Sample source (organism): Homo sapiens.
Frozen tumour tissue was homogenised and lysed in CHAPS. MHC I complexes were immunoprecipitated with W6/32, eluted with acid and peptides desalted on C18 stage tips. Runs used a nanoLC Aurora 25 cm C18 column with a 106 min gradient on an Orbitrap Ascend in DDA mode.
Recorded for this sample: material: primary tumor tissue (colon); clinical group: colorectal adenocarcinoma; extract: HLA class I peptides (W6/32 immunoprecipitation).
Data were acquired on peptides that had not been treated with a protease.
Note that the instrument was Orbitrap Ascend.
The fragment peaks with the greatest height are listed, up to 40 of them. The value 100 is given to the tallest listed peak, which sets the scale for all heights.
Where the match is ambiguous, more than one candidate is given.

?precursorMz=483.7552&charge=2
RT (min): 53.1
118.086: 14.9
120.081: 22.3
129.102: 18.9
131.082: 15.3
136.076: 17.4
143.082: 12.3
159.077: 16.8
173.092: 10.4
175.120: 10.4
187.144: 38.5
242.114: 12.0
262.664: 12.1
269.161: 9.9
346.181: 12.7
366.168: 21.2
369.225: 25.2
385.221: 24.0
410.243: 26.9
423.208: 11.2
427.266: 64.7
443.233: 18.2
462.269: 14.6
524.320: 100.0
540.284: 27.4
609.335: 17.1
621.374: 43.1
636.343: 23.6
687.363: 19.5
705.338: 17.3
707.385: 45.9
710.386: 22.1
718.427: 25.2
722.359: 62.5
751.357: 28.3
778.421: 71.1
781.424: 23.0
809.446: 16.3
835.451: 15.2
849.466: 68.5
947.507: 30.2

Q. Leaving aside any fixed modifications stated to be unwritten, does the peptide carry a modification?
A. The answer is no.

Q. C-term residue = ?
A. Arginine (R)

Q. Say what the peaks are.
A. immonium F at 120.081, y1 at 175.120, b3-H2O at 242.114, y5 at 636.343, y6 at 707.385, y7 at 778.421

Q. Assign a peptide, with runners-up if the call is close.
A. STAANFLSR
Probability correct: 99%
Alternative assignments: none close
Probably mixed in: KLANPPPMV, 2+, precursor 483.78. Ions: y1 at 118.086, y3 at 346.181, b4 at 427.266, y4 at 443.233, b5 at 524.320, y5 at 540.284, b6 at 621.374, b7 at 718.427, b8 at 849.466